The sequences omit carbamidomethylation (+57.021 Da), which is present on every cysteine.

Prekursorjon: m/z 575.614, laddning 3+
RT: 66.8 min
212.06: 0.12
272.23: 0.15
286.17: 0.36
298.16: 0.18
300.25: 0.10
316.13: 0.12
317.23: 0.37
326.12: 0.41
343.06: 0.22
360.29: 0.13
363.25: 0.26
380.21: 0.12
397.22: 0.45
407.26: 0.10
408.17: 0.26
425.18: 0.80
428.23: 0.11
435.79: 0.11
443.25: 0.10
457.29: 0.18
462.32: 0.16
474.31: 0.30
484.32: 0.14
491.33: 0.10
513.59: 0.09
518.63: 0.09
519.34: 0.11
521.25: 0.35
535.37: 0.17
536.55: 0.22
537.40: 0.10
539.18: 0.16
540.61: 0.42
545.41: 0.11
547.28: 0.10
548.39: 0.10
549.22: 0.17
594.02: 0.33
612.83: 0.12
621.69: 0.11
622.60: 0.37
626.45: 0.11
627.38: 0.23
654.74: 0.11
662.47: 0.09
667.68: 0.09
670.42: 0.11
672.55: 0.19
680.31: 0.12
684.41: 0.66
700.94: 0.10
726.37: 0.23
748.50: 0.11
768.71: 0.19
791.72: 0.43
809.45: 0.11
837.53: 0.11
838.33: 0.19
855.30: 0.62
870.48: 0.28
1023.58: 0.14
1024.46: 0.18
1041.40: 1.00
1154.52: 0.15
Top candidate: (fo)-NSSYFVEWIPNNVK (high, 85%)
Theoretical neutral mass: 1723.8206 Da
Share of listed intensity explained: 42%
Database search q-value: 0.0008
Stretches of unproven order: Y4-F5, N12-K14
Explained peaks: 212.06 b2-H2O | 286.17 y5++ | 317.23 b3 | 360.29 y3 | 428.23 b7++ | 435.79 y7++ | 457.29 y4-NH3 | 474.31 y4 | 521.25 b8++ | 626.45 b10++ | 627.38 b5 | 684.41 y6 | 726.37 b6 | 748.50 y12++ | 791.72 y13++ | 855.30 b7 | 870.48 y7 | 1041.40 b8 | 1154.52 b9

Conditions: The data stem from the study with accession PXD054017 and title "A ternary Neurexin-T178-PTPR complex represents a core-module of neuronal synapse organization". The study's record names Mus musculus and Rattus norvegicus. The sample: material: brain membrane fraction; treatment: affinity purification with anti-GBRG2; method: Orbitrap Elite, CID top10. Digestion: trypsin. Expect fragment mass errors of up to 0.5 m/z.